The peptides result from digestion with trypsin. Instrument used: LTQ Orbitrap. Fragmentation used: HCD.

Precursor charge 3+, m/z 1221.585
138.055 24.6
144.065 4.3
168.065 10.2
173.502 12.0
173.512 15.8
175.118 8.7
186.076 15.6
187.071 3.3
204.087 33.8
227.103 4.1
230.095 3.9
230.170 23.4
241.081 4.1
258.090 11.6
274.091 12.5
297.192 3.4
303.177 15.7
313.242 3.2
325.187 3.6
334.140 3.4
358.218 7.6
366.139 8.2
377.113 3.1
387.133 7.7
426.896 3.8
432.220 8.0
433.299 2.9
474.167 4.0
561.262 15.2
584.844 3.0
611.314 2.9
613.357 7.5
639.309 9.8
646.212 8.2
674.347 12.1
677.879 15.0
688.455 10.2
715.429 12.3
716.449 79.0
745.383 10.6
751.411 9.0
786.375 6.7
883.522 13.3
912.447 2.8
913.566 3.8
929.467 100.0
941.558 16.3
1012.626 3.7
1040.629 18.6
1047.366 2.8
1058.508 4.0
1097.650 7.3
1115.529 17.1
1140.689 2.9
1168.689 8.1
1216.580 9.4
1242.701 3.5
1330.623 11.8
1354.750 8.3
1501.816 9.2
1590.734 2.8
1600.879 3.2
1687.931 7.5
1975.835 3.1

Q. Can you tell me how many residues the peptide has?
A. 34 residues long.

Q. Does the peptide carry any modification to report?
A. Yes. Modification(s): a TMT 6/10/11-plex tag on K5 and carbamidomethylation on C18.

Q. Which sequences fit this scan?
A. SATVK(tmt)PGAVGAGEFVSPC(cam)ESGDNTGEPSALEEQR [confident]

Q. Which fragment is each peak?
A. [(175.118, "y1"), (187.071, "int GE"), (227.103, "int EP"), (230.095, "int PC(cam)-CO"), (230.170, "tag ion"), (258.090, "int PC(cam)"), (303.177, "y2"), (325.187, "int PGAV"), (334.140, "int GEF"), (377.113, "int C(cam)ES"), (387.133, "int PC(cam)E"), (432.220, "y3"), (474.167, "int SPC(cam)E"), (561.262, "y4"), (584.844, "b11++"), (613.357, "b12++"), (646.212, "int PC(cam)ESGD"), (674.347, "y5"), (677.879, "b13++"), (688.455, "a5"), (716.449, "b5"), (745.383, "y6"), (751.411, "b14++"), (912.447, "y8-NH3"), (913.566, "a8"), (929.467, "y8"), (941.558, "b8"), (1040.629, "b9"), (1058.508, "y9"), (1097.650, "b10"), (1115.529, "y10"), (1140.689, "a11"), (1168.689, "b11"), (1216.580, "y11"), (1330.623, "y12"), (1354.750, "b13"), (1501.816, "b14"), (1600.879, "b15"), (1687.931, "b16"), (1975.835, "y18")]

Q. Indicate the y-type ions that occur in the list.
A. y1, y2, y3, y4, y5, y6, y8, y9, y10, y11, y12 and y18.

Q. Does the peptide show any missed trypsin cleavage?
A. Zero missed sites.

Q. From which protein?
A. TP53-binding protein 1 (TP53BP1, Q12888), residues 1686 to 1719.